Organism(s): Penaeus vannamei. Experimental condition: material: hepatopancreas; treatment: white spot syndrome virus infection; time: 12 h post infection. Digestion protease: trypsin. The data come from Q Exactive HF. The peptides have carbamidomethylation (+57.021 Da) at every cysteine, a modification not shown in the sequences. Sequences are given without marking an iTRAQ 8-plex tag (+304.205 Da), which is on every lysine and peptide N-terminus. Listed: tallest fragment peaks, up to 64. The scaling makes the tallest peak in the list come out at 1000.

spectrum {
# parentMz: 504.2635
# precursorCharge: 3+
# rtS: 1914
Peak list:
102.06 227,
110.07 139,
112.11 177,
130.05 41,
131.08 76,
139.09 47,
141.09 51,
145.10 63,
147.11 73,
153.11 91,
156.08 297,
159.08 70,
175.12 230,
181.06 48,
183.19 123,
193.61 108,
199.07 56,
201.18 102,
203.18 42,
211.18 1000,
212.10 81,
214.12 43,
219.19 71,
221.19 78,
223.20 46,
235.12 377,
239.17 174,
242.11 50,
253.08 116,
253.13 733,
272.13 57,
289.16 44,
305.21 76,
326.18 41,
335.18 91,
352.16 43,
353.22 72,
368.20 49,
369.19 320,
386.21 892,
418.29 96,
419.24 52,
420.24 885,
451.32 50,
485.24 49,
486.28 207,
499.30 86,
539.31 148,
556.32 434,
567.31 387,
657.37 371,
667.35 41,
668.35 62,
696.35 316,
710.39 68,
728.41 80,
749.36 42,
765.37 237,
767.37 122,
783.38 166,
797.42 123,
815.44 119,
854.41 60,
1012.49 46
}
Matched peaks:
  175.12 y1+ +R
  289.16 y2+ +N
  386.21 y3+ +P
  193.61 y3++
  499.30 y4+ +I
  556.32 y5+ +G
  657.37 y6+ +T
  728.41 y7+ +A
  815.44 y8+ +S
  420.24 b1+ +D
  567.31 b2+ +F
  696.35 b3+ +E
  783.38 b4+ +S
  854.41 b5+ +A
  1012.49 b7+ +TG
  272.13 y2-NH3+
  368.20 y3-H2O+
  369.19 y3-NH3+
  710.39 y7-H2O+
  797.42 y8-H2O+
  765.37 b4-H2O+
  539.31 a2+
  668.35 a3+
  131.08 internal-SA-CO
  159.08 internal-SA
  212.10 internal-PN
  102.06 immonium E
  305.21 cleaved tag
Putative IDs: {"DFESATGIPNR": "high"}
PTMs: only the fixed ones
Chemical formula: C58[13C]7H103N18[15N]O22
Calculated monoisotopic mass: 1509.7730 Da
Cleavages seen: 10 of 10
Precursor neutral mass: 1509.769 Da
Order taken from the database: none